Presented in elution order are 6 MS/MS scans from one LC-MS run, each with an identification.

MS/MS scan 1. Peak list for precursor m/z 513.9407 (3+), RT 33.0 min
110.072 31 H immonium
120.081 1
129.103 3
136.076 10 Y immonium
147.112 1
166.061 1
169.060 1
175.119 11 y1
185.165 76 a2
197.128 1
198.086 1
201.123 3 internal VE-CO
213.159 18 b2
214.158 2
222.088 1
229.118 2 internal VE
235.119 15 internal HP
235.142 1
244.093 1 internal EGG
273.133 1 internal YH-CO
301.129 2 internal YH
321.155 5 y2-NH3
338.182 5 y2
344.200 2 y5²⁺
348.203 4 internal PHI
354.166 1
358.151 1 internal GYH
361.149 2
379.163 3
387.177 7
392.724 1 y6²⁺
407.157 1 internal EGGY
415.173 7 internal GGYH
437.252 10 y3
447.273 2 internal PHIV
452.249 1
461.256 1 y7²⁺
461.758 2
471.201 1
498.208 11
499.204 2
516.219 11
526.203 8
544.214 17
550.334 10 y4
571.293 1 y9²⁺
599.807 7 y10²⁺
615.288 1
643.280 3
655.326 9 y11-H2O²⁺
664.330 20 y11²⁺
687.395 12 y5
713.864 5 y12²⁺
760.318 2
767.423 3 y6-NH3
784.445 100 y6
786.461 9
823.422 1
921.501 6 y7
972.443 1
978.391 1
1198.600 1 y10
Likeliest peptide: LVEGGYHPHIVYR
Chance of being right: 99%
Close rivals: n/a
Molecular formula: C72H106N20O18
Explained intensity: 80%
Source protein: A disintegrin and metalloproteinase with thrombospondin motifs 12 (ADAMTS12, P58397)
Residues: 184-196

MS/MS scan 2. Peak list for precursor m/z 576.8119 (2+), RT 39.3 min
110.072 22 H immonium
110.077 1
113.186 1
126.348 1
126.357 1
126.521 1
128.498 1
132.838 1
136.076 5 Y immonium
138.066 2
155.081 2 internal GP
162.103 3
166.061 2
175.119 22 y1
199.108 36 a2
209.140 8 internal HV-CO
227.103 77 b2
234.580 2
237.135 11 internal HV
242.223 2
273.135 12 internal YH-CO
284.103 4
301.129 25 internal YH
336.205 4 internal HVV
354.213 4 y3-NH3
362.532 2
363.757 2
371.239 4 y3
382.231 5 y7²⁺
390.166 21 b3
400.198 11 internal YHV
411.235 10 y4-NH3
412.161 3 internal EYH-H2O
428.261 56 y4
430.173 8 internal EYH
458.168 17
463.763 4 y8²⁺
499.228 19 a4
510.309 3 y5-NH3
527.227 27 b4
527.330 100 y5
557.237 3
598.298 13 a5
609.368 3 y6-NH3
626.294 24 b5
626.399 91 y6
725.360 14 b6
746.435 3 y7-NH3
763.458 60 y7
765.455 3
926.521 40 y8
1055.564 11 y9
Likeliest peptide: PEYHVVGPVR
Chance of being right: 99%
Close rivals: n/a
Molecular formula: C53H81N15O14
Explained intensity: 94%
Source protein: A disintegrin and metalloproteinase with thrombospondin motifs 12 (ADAMTS12, P58397)
Residues: 50-59

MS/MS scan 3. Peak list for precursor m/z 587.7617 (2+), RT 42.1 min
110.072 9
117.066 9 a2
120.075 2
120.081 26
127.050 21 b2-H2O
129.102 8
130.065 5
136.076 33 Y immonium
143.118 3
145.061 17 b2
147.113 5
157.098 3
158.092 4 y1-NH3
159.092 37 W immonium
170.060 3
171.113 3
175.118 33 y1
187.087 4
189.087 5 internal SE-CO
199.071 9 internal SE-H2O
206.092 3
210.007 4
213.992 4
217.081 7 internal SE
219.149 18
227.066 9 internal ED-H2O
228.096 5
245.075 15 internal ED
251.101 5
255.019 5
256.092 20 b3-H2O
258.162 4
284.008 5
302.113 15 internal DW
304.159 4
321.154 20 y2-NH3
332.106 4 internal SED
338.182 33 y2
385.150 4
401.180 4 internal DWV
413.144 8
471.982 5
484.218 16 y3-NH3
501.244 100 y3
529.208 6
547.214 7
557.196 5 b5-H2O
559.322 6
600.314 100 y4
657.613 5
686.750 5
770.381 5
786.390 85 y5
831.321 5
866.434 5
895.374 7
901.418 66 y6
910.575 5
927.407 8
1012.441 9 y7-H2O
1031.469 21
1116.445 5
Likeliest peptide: GSEDWVYYR
Chance of being right: 99%
Close rivals: n/a
Molecular formula: C54H71N13O17
Explained intensity: 74%
Source protein: A disintegrin and metalloproteinase with thrombospondin motifs 12 (ADAMTS12, P58397)
Residues: 86-94

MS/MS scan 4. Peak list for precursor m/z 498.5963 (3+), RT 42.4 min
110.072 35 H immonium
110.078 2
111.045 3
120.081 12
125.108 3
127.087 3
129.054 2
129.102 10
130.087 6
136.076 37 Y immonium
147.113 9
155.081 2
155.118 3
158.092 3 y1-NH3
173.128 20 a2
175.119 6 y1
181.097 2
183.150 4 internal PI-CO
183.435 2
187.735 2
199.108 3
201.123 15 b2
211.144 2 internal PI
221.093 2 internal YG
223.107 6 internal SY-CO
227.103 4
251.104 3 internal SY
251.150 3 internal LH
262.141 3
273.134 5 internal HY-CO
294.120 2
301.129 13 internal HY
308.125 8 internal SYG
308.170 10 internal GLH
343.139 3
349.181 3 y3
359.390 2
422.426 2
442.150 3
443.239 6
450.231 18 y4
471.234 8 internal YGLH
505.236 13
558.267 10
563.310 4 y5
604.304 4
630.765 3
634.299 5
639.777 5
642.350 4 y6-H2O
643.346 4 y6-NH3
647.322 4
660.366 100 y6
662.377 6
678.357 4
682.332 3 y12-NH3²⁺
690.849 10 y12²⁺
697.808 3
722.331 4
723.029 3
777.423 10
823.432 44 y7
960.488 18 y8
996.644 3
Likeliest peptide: LSYGLHYPITSSR
Chance of being right: 99%
Close rivals: n/a
Molecular formula: C68H104N18O20
Explained intensity: 70%
Source protein: A disintegrin and metalloproteinase with thrombospondin motifs 12 (ADAMTS12, P58397)
Residues: 67-79

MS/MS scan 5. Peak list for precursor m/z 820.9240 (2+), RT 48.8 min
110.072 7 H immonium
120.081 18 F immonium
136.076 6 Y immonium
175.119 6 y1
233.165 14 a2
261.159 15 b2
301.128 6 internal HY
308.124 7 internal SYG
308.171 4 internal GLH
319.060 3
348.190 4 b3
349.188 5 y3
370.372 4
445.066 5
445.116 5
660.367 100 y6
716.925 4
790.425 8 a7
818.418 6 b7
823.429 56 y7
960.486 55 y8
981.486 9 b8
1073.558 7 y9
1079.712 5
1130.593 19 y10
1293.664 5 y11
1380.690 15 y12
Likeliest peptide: FLSYGLHYPITSSR
Chance of being right: 99%
Close rivals: n/a
Molecular formula: C77H113N19O21
Explained intensity: 94%
Source protein: A disintegrin and metalloproteinase with thrombospondin motifs 12 (ADAMTS12, P58397)
Residues: 66-79

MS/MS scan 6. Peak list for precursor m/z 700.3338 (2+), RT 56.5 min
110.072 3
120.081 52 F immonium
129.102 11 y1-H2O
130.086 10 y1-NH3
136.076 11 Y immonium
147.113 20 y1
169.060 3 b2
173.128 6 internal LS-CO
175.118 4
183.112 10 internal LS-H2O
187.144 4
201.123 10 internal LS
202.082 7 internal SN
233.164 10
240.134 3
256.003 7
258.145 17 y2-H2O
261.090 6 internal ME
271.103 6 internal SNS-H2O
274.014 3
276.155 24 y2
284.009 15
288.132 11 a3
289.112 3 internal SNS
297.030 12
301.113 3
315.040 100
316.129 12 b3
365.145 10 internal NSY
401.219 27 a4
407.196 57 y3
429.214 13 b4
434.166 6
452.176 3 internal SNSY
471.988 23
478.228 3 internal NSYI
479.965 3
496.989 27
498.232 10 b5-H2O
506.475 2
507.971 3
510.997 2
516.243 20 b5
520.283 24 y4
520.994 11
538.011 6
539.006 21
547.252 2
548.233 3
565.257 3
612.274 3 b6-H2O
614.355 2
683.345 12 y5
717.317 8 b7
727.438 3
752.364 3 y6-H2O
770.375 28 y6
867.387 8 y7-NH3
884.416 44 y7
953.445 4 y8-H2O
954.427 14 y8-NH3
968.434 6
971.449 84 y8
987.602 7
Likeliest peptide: (-17.03)-QGFLSNSYIMEK
Chance of being right: 99%
Close rivals: n/a
Molecular formula: C63H94N14O20S
Explained intensity: 67%
Source protein: A disintegrin and metalloproteinase with thrombospondin motifs 12 (ADAMTS12, P58397)
Residues: 110-121

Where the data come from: The sample was taken from Homo sapiens. Dissociation method: HCD.